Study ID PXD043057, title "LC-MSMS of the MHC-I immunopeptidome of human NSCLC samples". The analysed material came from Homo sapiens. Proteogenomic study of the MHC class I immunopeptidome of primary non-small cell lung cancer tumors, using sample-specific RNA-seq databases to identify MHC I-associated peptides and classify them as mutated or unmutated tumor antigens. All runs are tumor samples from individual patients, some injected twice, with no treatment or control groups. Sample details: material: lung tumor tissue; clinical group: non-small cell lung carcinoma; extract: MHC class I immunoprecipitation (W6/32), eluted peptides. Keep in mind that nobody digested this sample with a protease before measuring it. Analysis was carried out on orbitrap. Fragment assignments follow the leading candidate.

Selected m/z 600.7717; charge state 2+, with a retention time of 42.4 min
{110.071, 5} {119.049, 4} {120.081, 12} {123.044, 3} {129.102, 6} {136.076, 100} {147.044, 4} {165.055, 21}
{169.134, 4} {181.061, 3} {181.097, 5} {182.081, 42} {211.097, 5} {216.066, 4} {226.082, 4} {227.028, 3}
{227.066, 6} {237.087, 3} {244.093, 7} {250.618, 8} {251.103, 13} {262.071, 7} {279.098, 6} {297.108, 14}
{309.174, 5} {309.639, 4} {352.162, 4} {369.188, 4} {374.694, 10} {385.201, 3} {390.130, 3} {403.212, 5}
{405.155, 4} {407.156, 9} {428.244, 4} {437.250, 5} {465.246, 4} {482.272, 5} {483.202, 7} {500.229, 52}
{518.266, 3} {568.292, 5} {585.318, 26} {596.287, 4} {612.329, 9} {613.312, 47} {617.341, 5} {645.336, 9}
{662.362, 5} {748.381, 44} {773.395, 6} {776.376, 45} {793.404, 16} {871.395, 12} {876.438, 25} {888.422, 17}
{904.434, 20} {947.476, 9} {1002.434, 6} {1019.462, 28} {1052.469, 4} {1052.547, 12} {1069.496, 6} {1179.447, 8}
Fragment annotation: 182.08 is y1 +Y, 297.11 is y2 +D, 1069.50 is y8, 385.20 is b3 +MPR, 500.23 is b4 +D, 250.62 is b4²⁺, 613.31 is b5 +I, 776.38 is b6 +Y, 904.43 is b7 +Q, 1019.46 is b8 +D, 279.10 is y2-H2O, 407.16 is y3-H2O, 1052.47 is y8-NH3, 483.20 is b4-NH3, 596.29 is b5-NH3, 1002.43 is b8-NH3, 585.32 is a5, 748.38 is a6, 876.44 is a7, 244.09 is QD internal, 369.19 is PRD internal, 482.27 is PRDI internal, 645.34 is PRDIY internal, 773.40 is PRDIYQ internal, 136.08 is Imm-Y
Candidates, best first: {"MPRDIYQDY": "99%"}
Modified residues: none
Elemental formula: C53H77N13O17S
Precursor mass error: +0.6 ppm
Cleavages seen: 7 of 8
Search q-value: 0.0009
Species: Homo sapiens
Measured neutral mass: 1199.529 Da
Residues whose order the peaks leave open: P2-R3